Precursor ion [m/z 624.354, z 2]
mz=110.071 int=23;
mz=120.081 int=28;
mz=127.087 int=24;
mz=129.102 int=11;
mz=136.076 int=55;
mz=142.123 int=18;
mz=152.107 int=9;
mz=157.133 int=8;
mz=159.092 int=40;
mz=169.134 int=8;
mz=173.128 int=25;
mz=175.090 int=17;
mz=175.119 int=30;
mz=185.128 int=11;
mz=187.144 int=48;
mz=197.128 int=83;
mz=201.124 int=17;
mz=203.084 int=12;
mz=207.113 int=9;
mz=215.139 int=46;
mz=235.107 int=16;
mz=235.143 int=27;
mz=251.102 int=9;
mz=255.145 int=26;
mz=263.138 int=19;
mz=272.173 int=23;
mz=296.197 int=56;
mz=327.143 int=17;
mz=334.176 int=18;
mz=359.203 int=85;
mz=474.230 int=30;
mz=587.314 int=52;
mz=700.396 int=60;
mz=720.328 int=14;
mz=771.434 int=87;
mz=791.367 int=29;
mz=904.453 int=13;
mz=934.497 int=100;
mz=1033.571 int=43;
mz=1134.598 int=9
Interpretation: LTVYALLDSPR [0.99]
Modified residues: none
Calculated mass: 1246.6921 Da
Intensity explained: 78%
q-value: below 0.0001
Observed mass: 1246.693 Da
Order not fixed by the main ion series: L1-T2
Peaks accounted for:
136.08 → imm. Y
157.13 → internal AL-CO
173.13 → internal TV-CO
175.12 → y_1
185.13 → internal AL
187.14 → a_2
197.13 → b_2-H2O
201.12 → internal TV
207.11 → internal YA-CO
215.14 → b_2
235.11 → internal YA
235.14 → internal VY-CO
255.15 → y_2-NH3
263.14 → internal VY
272.17 → y_2
296.20 → b_3-H2O
334.18 → internal VYA
359.20 → y_3
474.23 → y_4
587.31 → y_5
700.40 → y_6
771.43 → y_7
934.50 → y_8
1033.57 → y_9

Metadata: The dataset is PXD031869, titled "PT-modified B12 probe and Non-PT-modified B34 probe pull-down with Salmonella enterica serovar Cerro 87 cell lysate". In terms of species, the sample is from Salmonella enterica subsp. enterica serovar Cerro. Sample details: strain: Cerro 87; material: cell lysate pull-down; medium: LB; treatment: PT-modified DNA probe B12 pull-down. The proteins underwent trypsin digestion. Measured on Q Exactive.